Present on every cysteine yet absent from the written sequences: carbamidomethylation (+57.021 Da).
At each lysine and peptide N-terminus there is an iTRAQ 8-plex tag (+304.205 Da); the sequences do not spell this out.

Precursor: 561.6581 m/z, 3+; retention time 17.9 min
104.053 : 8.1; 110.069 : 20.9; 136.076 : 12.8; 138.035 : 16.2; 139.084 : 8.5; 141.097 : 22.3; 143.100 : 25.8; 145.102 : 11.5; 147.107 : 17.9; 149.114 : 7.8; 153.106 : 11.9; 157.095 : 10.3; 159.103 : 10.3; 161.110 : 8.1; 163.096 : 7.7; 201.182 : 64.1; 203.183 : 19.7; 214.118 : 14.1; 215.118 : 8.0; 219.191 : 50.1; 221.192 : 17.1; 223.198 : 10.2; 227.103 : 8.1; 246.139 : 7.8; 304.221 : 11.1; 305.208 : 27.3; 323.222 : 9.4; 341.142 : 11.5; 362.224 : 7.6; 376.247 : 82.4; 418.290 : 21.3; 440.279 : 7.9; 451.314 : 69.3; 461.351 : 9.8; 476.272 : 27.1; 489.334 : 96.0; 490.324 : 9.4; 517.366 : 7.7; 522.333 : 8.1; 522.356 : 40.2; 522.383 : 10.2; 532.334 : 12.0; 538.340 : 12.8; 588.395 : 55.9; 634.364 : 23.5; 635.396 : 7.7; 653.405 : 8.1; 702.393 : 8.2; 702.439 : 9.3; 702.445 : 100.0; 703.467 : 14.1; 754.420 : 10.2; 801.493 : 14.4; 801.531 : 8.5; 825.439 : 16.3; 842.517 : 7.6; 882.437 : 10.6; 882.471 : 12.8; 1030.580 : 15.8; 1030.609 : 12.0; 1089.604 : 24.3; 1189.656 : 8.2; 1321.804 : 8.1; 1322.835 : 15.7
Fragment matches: y1 +K 451.31; y2 +A 522.36; y3 +M 653.41; y5 +GD 825.44; y6 +G 882.47; b1 +A 376.25; b2 +L 489.33; b3 +V 588.40; b4 +N 702.45; b8 1030.58; internal VGG 214.12; imm M 104.05
Candidate: ALVNVGGDMAK (99%)
Modified residues: only the fixed ones
Elemental formula: C59[13C]14H127N19[15N]2O21S
Calculated monoisotopic mass: 1681.9646 Da
Mass error: -7.2 ppm
Bonds covered: 9 of 10
Neutral mass: 1681.952 Da

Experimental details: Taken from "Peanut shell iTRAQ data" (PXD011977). The sample was prepared from Arachis hypogaea. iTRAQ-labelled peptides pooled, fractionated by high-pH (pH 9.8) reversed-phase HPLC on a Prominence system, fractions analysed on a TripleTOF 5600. Sample conditions: run type: fraction series; material: shell; extract: high-pH reversed-phase peptide fraction; itraq channels: mixed treatment conditions. Enzymatic digestion was performed using trypsin. The instrument was TripleTOF 5600.